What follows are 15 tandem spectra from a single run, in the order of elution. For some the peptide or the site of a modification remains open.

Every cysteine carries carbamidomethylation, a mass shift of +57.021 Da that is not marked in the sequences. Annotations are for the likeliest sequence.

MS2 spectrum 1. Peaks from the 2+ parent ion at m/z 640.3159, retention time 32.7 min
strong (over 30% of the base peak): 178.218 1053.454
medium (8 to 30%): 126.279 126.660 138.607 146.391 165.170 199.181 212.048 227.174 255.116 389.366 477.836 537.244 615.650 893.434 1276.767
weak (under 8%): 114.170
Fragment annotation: y7 = 1053.454, a2 = 199.181, y6 = 893.434, b2 = 227.174, y4 = 537.244
Match: ILCNK[+114.0429]CTTR
Probability: 90%
Cleavages seen: 3 of 8

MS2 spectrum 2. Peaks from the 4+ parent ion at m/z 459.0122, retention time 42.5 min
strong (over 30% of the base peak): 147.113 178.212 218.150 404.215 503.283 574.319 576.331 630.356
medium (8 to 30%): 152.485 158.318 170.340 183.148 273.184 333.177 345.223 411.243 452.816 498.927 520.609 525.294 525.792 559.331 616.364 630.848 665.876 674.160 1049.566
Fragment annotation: y4 = 404.215, y2 = 218.150, y6 = 574.319, y5 = 503.283, b10^2 = 630.356, y1 = 147.113, y3 = 333.177, b8^2 isotope = 525.792, b8 = 1049.566, b11^2 = 665.876, b8^2 = 525.294
Match: K[+114.0429]IVKEAHEPLAVADAK
Probability: 55%
Not ruled out: KIVK[+114.0429]EAHEPLAVADAK (confidence 45%)

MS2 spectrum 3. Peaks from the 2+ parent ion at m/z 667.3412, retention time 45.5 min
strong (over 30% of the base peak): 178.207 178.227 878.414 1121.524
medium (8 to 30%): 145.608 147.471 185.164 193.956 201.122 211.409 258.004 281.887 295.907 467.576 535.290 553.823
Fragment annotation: y9 = 1121.524, y7 = 878.414, a2 = 185.164
Match: VLGWK[+114.0429]DGESTK
Probability: 30%
Not ruled out: VLGWKDGESTK[+114.0429] (confidence 25%); another sequence or form (confidence 45%)

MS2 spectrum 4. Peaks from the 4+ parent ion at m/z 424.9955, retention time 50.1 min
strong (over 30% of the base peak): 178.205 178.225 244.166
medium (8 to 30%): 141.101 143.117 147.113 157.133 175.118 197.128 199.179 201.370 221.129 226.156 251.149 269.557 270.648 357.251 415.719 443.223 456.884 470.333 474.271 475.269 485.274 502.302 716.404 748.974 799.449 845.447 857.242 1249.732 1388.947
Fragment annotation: y2 = 244.166, y3 = 357.251, y4 = 470.333, y2-H2O = 226.156, b4 = 485.274, y1 = 147.113
Match: KIDQK[+114.0429]AVDSQILPK
Probability: 75%
Not ruled out: K[+114.0429]IDQKAVDSQILPK (confidence 10%)

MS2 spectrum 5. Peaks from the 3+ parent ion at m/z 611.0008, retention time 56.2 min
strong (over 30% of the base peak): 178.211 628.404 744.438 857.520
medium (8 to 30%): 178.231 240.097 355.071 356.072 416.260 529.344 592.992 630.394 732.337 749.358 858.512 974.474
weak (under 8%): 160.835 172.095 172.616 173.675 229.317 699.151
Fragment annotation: y6 = 744.438, y7 = 857.520, y5 = 630.394, y3 = 416.260, y4 = 529.344, b7 = 732.337, b8 = 974.474
Match: KQMADTGK[+114.0429]LNTLLQR
Probability: 85%
Not ruled out: another sequence or form (confidence 15%)
Cleavages seen: 6 of 14

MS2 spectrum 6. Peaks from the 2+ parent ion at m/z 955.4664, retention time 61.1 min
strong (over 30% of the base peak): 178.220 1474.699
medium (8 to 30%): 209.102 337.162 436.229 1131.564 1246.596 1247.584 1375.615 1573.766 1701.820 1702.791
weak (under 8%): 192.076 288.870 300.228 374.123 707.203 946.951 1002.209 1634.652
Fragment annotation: y11 = 1474.699, b2 = 209.102, b3 = 337.162, y10 = 1375.615, y8 = 1131.564, y12 = 1573.766, y13 = 1701.820, y9 = 1246.596, b4 = 436.229, precursor-NH3^2 = 946.951
Match: AHQVVEDGYEFFAK[+114.0429]R
Probability: 90%
Cleavages seen: 6 of 14

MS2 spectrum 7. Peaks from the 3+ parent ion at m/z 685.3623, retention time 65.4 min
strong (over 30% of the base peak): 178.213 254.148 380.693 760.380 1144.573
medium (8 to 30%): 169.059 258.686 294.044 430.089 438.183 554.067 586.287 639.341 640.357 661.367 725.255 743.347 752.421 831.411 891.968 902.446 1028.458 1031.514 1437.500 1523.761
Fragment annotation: y5 = 760.380, y5^2 = 380.693, y9 = 1144.573, b3-H2O = 254.148, y15^2 = 891.968, y8 = 1031.514, y7 = 902.446, y6 = 831.411, y5-NH3 = 743.347
Match: ATVPLQSNVIEAAPDMK[+114.0429]R
Probability: 90%
Cleavages seen: 6 of 17

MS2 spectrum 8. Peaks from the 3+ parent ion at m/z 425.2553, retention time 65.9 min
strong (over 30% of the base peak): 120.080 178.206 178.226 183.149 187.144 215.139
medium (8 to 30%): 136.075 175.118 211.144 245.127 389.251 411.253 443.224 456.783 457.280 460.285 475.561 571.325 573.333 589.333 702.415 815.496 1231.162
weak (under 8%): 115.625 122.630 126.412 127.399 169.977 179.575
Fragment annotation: a2 = 187.144, Imm-F = 120.080, b2 = 215.139, int(PL-CO) = 183.149, y5 = 702.415, y4 = 589.333, y3 = 460.285, y6 = 815.496, int(PL) = 211.144, y2 = 389.251, y4-H2O = 571.325, int(EAK[+114.0429]) = 443.224, int(FP) = 245.127, y7^2 isotope = 457.280, y7^2 = 456.783
Match: TLFPLIEAK[+114.0429]K
Probability: 75%
Not ruled out: TLFPLIEAKK[+114.0429] (confidence 25%)

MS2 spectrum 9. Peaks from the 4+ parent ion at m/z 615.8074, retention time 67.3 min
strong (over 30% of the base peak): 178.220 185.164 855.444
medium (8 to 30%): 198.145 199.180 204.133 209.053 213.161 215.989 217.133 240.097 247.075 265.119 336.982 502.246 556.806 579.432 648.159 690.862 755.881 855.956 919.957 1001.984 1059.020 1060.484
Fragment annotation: a2 = 185.164, y15^2 = 855.444, b2 = 213.161, y12^2 = 690.862, y18^2 = 1059.020, y16^2 = 919.957, y2 = 204.133
Match: VIMDYESLEK[+114.0429]ANHEEVLAAGK
Probability: 85%
Not ruled out: VIMDYESLEKANHEEVLAAGK[+114.0429] (confidence 5%)
Cleavages seen: 6 of 20

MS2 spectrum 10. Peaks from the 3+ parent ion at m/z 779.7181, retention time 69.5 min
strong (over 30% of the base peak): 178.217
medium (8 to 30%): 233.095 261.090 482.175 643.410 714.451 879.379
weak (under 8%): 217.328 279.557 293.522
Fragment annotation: y7 = 714.451, b2 = 261.090, a2 = 233.095, y6 = 643.410
Match: MEFENK[+114.0429]EDLSGTQAGLNVIK
Probability: 60%
Not ruled out: another sequence or form (confidence 40%)

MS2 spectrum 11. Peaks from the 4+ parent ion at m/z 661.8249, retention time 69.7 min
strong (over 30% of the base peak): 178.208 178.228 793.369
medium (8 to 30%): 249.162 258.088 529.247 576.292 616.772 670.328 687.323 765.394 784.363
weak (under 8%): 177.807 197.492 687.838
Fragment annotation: y14^2 = 793.369, b6 = 670.328, y14^3 = 529.247, y6 = 576.292, y14-H2O^2 = 784.363, y12^2 = 687.323, b7-H2O = 765.394, int(PC) = 258.088
Match: EAPCVLIYIPDGHTK[+114.0429]EMPTSGSK
Probability: 60%
Not ruled out: another sequence or form (confidence 40%)

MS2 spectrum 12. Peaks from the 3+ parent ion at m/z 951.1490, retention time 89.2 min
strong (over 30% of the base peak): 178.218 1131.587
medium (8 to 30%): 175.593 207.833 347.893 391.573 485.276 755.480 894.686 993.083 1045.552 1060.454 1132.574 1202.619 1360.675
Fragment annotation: b8 = 1131.587, y7 = 755.480, y11 = 1202.619, y13 = 1360.675, b3 = 485.276
Match: LEK[+114.0429]LQLEYCSLSAASCEPLASVLR
Probability: 60%
Not ruled out: another sequence or form (confidence 40%)

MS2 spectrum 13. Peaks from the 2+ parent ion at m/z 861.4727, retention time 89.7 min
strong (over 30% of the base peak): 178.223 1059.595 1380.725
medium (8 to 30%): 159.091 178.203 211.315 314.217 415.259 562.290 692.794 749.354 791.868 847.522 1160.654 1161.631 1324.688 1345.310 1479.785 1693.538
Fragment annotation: y11 = 1380.725, y8 = 1059.595, y9 = 1160.654, y6 = 847.522, a2 = 314.217, y12 = 1479.785, Imm-W = 159.091, b4 = 562.290
Match: K[+114.0429]VGYTPDWIFLLR
Probability: 90%
Cleavages seen: 5 of 12

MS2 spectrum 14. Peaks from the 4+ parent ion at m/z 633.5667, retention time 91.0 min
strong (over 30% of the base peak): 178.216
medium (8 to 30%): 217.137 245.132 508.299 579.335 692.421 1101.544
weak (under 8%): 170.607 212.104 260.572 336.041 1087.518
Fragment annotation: y6 = 692.421, y4 = 508.299, y5 = 579.335, a2 = 217.137, y9 = 1101.544, b2 = 245.132
Match: MLDEMK[+114.0429]DNLLLDMYLAPHVR
Probability: 90%
Cleavages seen: 5 of 19

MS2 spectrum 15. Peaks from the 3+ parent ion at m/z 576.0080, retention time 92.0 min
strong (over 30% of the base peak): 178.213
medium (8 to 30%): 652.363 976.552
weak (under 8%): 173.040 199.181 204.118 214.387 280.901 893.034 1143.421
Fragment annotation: y10^2 = 652.363, y7 = 976.552, a2 = 199.181
Match: LIPVPMVGFK[+114.0429]ELLR
Probability: 60%
Not ruled out: another sequence or form (confidence 40%)

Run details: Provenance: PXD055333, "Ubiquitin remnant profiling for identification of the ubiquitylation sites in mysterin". The biological source of the sample is Homo sapiens. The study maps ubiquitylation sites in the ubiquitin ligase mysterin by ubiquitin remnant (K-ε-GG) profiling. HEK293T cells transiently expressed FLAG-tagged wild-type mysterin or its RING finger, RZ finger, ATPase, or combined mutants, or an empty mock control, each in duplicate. The sample: strain: HEK293T; material: cells; genotype: mysterin ATPase mutant (K2426A/K2775A) overexpression; extract: K-ε-GG ubiquitin remnant peptide enrichment. Proteolysis: trypsin. Data were collected with HCD fragmentation on Orbitrap Fusion Lumos.